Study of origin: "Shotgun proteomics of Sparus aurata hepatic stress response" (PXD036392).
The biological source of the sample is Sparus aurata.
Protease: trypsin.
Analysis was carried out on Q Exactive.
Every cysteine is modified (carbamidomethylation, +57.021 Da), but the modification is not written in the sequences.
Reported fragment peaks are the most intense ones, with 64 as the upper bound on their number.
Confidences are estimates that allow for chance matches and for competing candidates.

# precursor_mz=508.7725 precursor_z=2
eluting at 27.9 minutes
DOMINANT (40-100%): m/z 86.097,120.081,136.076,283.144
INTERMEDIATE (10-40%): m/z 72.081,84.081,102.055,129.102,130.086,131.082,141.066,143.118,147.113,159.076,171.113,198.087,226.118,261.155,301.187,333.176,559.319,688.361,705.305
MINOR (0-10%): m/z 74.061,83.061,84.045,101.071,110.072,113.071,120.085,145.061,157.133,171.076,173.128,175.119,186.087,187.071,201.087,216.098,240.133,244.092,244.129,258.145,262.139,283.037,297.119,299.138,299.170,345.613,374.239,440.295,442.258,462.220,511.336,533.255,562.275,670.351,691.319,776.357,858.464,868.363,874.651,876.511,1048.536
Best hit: ASGLEGQLNK
Conf.: 99%
Modifications: none
Molecular formula: C42H73N13O16
Monoisotopic mass: 1015.5298 Da
Bond coverage: 7 of 9
Protein: Lamin B2 (LMNB2, A0A671Y1Y3)
Residues: 160-169
Species: Sparus aurata
Observed mass: 1015.530 Da
Stretches of unproven order: A1-S2, G6-Q7
Annotation:
ion	m/z
y1	147.113
y2	261.155
y3	374.239
y5	559.319
y6	688.361
y8	858.464
b2	159.076
b3	216.098
y1-H2O	129.102
y1-NH3	130.086
y2-NH3	244.129
y6-H2O	670.351
b2-H2O	141.066
b3-H2O	198.087
a2	131.082
internal SGL-H2O	240.133
internal SGL	258.145
internal GQL	299.170
immonium E-H2O	84.045
immonium K-NH3	84.081
immonium L/I	86.097
immonium Q	101.071
immonium E	102.055